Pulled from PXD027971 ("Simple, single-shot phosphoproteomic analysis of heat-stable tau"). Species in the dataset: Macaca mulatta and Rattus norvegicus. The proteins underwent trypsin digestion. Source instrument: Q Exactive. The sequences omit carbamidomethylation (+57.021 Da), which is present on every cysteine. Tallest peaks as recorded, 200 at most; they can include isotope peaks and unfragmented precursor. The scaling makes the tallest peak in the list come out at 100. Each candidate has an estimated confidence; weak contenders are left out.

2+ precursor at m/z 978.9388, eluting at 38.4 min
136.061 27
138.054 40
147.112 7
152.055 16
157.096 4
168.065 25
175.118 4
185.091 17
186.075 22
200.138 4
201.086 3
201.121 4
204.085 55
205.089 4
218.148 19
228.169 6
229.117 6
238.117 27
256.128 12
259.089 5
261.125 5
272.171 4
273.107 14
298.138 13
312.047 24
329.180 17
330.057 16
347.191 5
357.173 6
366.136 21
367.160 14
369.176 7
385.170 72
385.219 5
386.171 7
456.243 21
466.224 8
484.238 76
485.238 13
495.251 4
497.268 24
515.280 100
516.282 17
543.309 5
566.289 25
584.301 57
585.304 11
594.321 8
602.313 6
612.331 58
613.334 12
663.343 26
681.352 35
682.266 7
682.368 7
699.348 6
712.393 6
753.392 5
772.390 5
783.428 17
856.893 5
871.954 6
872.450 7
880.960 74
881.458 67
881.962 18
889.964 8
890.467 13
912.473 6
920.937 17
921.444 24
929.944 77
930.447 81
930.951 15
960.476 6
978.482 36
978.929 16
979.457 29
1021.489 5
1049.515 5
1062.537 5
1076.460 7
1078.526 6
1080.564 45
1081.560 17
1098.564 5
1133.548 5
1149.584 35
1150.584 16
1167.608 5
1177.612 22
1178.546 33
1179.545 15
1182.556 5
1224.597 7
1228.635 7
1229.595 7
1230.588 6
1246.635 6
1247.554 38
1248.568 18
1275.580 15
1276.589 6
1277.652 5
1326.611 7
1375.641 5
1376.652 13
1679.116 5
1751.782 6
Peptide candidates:
1) SPAEVKS[+79.9663]PAEAKS[+79.9663]PAEAK | very strong
Molecular formula: C77H131N21O34P2; Share of listed intensity explained: 57%; Bond coverage: 12 of 17; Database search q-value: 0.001; From protein: Neurofilament heavy polypeptide (Nefh, P16884); Taxon: Rattus norvegicus; Precursor neutral mass: 1955.863 Da
Marked peaks: 147.112 y1, 218.148 y2, 347.191 y3, 515.280 y5, 1178.546 y11, 185.091 b2, 256.128 b3, 385.170 b4, 484.238 b5, 612.331 b6, 1076.460 b10, 1275.580 b12, 200.138 y2-H2O, 201.121 y2-NH3, 329.180 y3-H2O, 497.268 y5-H2O, 584.301 y6-H3PO4, 712.393 y7-H3PO4, 783.428 y8-H3PO4, 912.473 y9-H3PO4, 1080.564 y11-H3PO4, 1247.554 y12-H3PO4, 238.117 b3-H2O, 367.160 b4-H2O, 466.224 b5-H2O, 594.321 b6-H2O, 681.352 b7-H3PO4, 1049.515 b11-H3PO4, 1177.612 b12-H3PO4, 856.893 b17-H3PO4++, 157.096 a2, 357.173 a4, 456.243 a5, 929.944 precursor-H3PO4++, 978.929 precursor++, 201.086 int(AE), 228.169 int(VK), 229.117 int(EV), 298.138 int(PAE), 369.176 int(PAEA), 386.171 b4 isotope, 485.238 b5 isotope, 516.282 y5 isotope, 585.304 y6-H3PO4 isotope, 613.334 b6 isotope, 930.447 precursor-H3PO4++ isotope, 930.951 precursor-H3PO4++ 2nd isotope, 1081.560 y11-H3PO4 isotope, 1179.545 y11 isotope, 1248.568 y12-H3PO4 isotope, 1276.589 b12 isotope